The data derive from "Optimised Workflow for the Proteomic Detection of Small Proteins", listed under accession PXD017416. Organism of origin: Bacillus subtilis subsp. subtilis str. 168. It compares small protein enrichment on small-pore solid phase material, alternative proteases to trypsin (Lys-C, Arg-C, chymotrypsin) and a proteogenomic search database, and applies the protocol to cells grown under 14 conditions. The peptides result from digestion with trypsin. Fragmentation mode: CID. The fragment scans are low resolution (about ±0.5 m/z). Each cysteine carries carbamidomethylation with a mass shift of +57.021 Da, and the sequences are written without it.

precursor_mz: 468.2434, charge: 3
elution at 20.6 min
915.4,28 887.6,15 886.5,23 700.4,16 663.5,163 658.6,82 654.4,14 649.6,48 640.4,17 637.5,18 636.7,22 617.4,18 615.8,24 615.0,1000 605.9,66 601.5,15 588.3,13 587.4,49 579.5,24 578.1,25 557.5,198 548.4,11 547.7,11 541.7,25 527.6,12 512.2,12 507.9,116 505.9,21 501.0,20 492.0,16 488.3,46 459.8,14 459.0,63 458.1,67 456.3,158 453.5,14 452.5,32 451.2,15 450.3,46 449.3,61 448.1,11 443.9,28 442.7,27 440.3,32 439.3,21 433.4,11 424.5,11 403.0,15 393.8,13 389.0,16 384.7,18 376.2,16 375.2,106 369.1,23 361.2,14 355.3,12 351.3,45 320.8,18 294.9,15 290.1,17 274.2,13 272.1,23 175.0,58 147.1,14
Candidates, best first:
1. SSDVKPGDELTVR	99%
Elemental formula: C58H99N17O23
Mass error: -1.1 ppm
Bonds covered: 6 of 12
Protein match: RQC P-site tRNA stabilizing factor (rqcP, P37557)
Location: 38-50
Organism: Bacillus subtilis
Measured neutral mass: 1401.708 Da
Termini: one end was not made by the enzyme
Residues the ladder does not order: S2-D3, P6-E9, T11-R13
Interpreted peaks:
| m/z | ion |
|---|---|
| 272.1 | b3-H2O+ |
| 375.2 | y3+ |
| 376.2 | y3+ isotope |
| 443.9 | y8++ |
| 449.3 | b9-H2O++ |
| 458.1 | b9++ |
| 488.3 | y4+ |
| 507.9 | y9++ |
| 557.5 | y10++ |
| 615.0 | y11++ or b12++ |
| 658.6 | y12++ |
| 886.5 | y8+ |
| 887.6 | y8+ isotope |
| 915.4 | b9+ |